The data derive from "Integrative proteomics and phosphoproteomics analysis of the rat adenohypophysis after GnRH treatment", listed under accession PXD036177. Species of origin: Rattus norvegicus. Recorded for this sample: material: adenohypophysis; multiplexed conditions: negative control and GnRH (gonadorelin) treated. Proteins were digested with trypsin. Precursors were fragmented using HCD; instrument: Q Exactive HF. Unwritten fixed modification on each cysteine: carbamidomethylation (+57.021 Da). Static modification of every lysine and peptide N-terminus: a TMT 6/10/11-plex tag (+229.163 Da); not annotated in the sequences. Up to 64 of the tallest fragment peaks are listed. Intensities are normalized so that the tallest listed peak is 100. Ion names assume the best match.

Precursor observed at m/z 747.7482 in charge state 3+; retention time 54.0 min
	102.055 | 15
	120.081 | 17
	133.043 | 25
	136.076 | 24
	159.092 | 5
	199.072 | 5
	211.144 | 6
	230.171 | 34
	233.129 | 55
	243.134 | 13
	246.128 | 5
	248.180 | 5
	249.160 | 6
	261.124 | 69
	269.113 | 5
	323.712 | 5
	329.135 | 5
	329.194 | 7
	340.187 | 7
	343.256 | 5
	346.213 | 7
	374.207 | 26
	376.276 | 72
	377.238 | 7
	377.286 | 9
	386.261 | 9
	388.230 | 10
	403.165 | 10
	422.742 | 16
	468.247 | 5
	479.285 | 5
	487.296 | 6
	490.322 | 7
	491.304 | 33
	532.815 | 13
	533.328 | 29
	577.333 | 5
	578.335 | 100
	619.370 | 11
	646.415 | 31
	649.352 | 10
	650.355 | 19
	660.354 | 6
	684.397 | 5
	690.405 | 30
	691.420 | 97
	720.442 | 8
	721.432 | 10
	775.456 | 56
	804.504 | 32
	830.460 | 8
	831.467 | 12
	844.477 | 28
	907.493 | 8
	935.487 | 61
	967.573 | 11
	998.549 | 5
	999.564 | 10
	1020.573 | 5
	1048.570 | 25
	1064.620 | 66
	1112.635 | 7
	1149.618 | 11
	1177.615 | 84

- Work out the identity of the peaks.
  376.276 y1 +K, 491.304 y2 +D, 578.335 y3 +S, 691.420 y4 +L, 346.213 y4^2+, 804.504 y5 +I, 967.573 y6 +Y, 1064.620 y7 +P, 532.815 y7^2+, 386.261 b2 +GV, 533.328 b3 +F, 646.415 b4 +L, 775.456 b5 +E, 935.487 b6 +C, 1048.570 b7 +L, 1177.615 b8 +E, 907.493 a6, 1020.573 a7, 1149.618 a8, 233.129 internal-PY-CO, 243.134 internal-LE, 261.124 internal-PY, 340.187 internal-LEP, 374.207 internal-PYI, 403.165 internal-LEC, 487.296 internal-PYIL, 102.055 immonium E, 120.081 immonium F, 133.043 immonium C(cam), 136.076 immonium Y, 230.171 cleaved tag

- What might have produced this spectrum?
  GVFLECLEPYILSDK [very strong, 99%]

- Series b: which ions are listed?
  b2, b3, b4, b5, b6, b7 and b8.

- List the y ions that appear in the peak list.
  y1, y2, y3, y4, y5, y6 and y7.